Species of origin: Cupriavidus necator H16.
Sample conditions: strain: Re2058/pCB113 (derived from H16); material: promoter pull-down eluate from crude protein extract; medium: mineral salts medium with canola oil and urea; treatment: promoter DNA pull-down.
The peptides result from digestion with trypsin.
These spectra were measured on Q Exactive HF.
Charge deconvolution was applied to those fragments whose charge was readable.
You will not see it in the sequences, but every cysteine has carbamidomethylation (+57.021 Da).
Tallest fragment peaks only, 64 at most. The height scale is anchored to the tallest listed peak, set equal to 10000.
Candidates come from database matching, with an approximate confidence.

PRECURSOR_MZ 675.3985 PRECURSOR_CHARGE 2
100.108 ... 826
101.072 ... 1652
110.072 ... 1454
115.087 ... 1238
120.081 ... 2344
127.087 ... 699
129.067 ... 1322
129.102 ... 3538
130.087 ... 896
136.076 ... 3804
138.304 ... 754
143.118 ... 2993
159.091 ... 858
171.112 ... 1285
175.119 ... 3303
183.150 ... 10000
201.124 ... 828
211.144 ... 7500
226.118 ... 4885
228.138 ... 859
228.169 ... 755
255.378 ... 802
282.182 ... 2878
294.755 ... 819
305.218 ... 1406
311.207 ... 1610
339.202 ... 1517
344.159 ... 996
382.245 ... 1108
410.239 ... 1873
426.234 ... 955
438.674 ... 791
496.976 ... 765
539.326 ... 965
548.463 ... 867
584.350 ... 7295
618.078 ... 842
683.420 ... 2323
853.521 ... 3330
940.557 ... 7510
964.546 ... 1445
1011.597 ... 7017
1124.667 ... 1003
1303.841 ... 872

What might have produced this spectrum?
* GAPLASGIVPGAALR (prob. 0.99)

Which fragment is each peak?
a2: 101.072
b2: 129.067
internal GI-28: 143.118
internal GI: 171.112
y1: 175.119
internal PL-28: 183.150
internal PL: 211.144
b3: 226.118
internal APL: 282.182
a4: 311.207
b4: 339.202
a5: 382.245
b5: 410.239
internal PLASG: 426.234
y6: 584.350
y7: 683.420
y9: 853.521
y10: 940.557
y11: 1011.597
y12: 1124.667

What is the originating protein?
DNA 3'-5' helicase (cB, Q0K935), residues 148 to 162.

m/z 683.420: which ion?
The annotation at m/z 683.420 is y7, which stands for the last 7 residues (VPGAALR), charge 1+.

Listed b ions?
b2, b3, b4 and b5.